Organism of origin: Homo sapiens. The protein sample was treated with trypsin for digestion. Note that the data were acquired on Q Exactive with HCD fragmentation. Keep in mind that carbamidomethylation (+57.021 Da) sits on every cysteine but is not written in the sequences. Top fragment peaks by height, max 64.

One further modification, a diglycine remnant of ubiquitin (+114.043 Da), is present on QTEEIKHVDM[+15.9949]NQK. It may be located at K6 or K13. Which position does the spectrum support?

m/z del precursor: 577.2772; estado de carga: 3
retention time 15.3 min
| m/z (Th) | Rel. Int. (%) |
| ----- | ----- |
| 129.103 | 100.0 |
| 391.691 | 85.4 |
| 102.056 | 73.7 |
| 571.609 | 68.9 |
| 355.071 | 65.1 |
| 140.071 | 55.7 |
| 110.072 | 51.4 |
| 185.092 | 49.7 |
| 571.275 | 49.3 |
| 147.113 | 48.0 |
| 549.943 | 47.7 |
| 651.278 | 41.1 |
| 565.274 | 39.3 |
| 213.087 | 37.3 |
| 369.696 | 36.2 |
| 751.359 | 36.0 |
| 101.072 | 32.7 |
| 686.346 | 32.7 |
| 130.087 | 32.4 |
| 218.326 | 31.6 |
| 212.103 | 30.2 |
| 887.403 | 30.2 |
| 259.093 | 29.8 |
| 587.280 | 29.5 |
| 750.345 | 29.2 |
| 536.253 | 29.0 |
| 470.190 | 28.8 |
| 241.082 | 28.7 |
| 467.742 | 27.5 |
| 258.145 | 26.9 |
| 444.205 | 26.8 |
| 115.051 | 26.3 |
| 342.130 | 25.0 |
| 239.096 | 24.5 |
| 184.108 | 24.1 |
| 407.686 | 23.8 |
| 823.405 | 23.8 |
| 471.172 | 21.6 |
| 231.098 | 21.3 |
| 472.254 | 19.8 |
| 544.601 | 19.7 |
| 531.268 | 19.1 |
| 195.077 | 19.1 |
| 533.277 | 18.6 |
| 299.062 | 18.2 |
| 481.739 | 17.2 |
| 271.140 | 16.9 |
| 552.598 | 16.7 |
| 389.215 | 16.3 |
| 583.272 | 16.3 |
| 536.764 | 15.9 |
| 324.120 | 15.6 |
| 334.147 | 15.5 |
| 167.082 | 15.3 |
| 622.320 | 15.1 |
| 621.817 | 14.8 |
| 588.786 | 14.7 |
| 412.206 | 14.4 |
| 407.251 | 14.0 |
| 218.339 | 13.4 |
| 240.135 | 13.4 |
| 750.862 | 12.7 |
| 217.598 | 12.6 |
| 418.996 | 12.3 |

QTEEIK[+114.0429]HVDM[+15.9949]NQK, modified at K6. Placement on K6 fits y1 at 147.113, y5 at 651.278 and y7 at 887.403; placement on K13 does not.

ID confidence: very strong, 99%
Interpreted peaks: y1 at 147.11, y3 at 389.22, y4 at 536.25, y5 at 651.28, y6 at 750.35, y7 at 887.40, y7(2+) at 444.21, y8(2+) at 565.27, y9(2+) at 621.82, y10(2+) at 686.35, y11(2+) at 750.86, y1-H2O at 129.10, y1-NH3 at 130.09, y2-NH3 at 258.15, y4-CH4SO at 472.25, y5-CH4SO at 587.28, y7-CH4SO at 823.41, y7-CH4SO(2+) at 412.21, y8-CH4SO(2+) at 533.28, b2-H2O at 212.10, b2-NH3 at 213.09, b3-NH3 at 342.13, b4-H2O at 470.19, b4-NH3 at 471.17, b5-H2O at 583.27, b7-H2O(2+) at 481.74, b8-H2O(2+) at 531.27, b9-H2O(2+) at 588.79, a1 at 101.07, parent-H2O(3+) at 571.28, parent-NH3(3+) at 571.61, TE internal at 231.10, EE-H2O internal at 241.08, EE internal at 259.09, immonium E at 102.06, immonium H at 110.07, y9(2+) isotope at 622.32